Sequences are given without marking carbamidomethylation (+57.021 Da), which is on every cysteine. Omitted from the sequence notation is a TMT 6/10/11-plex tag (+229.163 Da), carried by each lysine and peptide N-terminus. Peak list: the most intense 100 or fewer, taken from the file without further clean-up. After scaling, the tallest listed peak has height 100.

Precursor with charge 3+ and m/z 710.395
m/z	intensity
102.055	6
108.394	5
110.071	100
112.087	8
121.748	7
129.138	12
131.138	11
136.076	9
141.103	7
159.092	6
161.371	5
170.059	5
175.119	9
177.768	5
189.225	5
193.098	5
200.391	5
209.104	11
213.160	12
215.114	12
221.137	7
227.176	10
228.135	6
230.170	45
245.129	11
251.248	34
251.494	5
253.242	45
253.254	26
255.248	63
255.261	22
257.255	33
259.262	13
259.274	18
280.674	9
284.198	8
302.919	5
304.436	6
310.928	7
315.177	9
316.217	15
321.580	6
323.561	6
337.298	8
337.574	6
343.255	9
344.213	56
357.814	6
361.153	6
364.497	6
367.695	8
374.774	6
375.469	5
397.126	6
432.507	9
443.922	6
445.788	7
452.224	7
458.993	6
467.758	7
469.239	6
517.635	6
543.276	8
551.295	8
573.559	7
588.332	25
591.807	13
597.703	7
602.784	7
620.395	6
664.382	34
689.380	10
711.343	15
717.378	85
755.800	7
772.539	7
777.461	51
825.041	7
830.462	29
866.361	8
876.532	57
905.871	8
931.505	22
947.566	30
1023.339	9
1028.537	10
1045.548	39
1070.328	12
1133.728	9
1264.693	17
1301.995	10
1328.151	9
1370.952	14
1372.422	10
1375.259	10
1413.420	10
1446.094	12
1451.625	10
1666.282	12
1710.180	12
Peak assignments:
ion	m/z
y1 +R	175.12
y4 +GYG	452.22
y5 +V	551.30
y6 +L	664.38
y7 +L	777.46
y8 +V	876.53
y9 +A	947.57
b1 +N	344.21
b3 +PF	588.33
b4 +E	717.38
b5 +L	830.46
b6 +T	931.51
b7 +N	1045.55
b8^2+ +H	591.81
y2-NH3	215.11
b7-NH3	1028.54
a1	316.22
a4	689.38
internal-HA	209.10
internal-VL	213.16
internal-LL	227.18
internal-PF	245.13
internal-AVL	284.20
Imm-E	102.06
Imm-H	110.07
Imm-R-NH3	112.09
Imm-Y	136.08
intact tag	230.17
tag reporter	129.14
tag reporter	131.14
Best hit: NPFELTNHAVLLVGYGR
Match probability: 0.99
Not ruled out: none found
Formula: C95[13C]4H154N25[15N]O26
Calculated monoisotopic mass: 2128.1632 Da
Share of listed intensity explained: 51%
From protein: Dipeptidyl peptidase 1 (A0A3Q2G0X3)
Residues: 390-406
Order not shown by the fragments: P2-F3, G14-G16

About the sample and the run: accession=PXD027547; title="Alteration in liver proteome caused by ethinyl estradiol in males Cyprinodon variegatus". Sample species: Cyprinodon variegatus. Experimental condition: run type: fraction series; material: liver; sex: male; TMT mix: 5 ethinyl estradiol 100 ng/L pools and 5 solvent control (DMSO) pools; time: 7 days exposure. Digestion was done with trypsin. The spectra were recorded on LTQ Orbitrap Elite.